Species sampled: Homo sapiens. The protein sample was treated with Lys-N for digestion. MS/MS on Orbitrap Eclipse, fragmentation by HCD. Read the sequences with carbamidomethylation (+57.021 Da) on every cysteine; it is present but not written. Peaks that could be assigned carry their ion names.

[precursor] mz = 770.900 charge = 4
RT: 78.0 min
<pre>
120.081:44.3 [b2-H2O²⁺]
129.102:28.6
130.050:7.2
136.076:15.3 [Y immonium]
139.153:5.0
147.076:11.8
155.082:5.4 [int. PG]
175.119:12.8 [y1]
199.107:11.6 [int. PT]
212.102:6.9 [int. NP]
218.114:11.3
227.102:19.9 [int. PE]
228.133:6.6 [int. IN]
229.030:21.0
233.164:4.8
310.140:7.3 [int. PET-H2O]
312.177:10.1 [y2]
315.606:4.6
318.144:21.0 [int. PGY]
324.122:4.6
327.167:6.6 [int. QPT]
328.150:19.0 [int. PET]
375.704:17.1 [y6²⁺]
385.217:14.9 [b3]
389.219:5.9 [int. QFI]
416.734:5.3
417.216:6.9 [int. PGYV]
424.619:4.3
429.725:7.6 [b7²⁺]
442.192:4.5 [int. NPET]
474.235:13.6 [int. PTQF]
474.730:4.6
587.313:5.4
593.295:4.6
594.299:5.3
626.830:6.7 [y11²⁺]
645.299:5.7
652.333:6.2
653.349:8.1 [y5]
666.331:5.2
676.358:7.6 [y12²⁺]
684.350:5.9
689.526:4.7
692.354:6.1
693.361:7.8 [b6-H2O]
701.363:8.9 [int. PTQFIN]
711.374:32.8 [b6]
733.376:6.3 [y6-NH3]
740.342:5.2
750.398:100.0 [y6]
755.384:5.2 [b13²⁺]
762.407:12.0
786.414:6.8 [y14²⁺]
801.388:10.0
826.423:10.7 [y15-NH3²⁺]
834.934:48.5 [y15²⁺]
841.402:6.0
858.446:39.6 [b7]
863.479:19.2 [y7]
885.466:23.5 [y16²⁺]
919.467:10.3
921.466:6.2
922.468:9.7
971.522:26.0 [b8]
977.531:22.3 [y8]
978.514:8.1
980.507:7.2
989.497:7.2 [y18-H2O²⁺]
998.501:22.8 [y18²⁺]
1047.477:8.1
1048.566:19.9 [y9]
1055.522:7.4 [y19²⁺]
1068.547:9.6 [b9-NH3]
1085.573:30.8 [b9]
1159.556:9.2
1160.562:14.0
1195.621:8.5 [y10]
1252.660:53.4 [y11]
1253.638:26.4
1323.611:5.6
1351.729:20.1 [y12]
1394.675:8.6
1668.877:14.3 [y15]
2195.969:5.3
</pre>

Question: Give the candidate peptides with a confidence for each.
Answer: KQQPTQFINPETPGYVGFANLPNQVHR
Confidence: 0.99

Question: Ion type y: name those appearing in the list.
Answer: y1, y2, y5, y6, y7, y8, y9, y10, y11, y12, y14, y15, y16, y18 and y19.

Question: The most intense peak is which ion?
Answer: That peak, m/z 750.398, is y6: the last 6 residues (PNQVHR), charge 1+.